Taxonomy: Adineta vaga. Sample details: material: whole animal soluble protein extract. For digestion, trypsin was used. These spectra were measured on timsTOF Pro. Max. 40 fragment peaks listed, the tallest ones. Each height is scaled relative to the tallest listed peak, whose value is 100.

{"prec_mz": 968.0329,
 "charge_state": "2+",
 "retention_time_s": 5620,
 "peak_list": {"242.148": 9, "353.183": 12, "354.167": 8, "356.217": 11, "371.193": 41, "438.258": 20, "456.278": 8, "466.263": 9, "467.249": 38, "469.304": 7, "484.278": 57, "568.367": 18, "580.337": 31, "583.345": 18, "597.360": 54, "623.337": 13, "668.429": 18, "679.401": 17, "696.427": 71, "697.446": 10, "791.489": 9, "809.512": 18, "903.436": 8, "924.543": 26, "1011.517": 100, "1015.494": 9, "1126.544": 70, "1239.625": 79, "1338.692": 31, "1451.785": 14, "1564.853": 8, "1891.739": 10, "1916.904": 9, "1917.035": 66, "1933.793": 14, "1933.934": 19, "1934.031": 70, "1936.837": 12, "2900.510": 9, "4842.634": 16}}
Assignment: QLEILVIDPAGYEFSLK
P(correct): 0.99
Also possible: none
Modified residues: none
Formula: C91H143N19O27
Theoretical neutral mass: 1934.0401 Da
Matched intensity: 71%
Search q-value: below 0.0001
Precursor neutral mass: 1934.051 Da
What each peak is:
1011.517 y(9)
1239.625 y(11)
696.427 b(6)
1126.544 y(10)
484.278 b(4)
597.360 b(5)
371.193 b(3)
467.249 b(4)-NH3
580.337 b(5)-NH3
1338.692 y(12)
924.543 b(8)
809.512 b(7)
668.429 a(6)
679.401 b(6)-NH3
1451.785 y(13)
623.337 y(5)
353.183 b(3)-H2O
356.217 int LEI
466.263 b(4)-H2O
242.148 b(2)
791.489 b(7)-H2O
354.167 b(3)-NH3
456.278 a(4)
1564.853 y(14)
469.304 int LEIL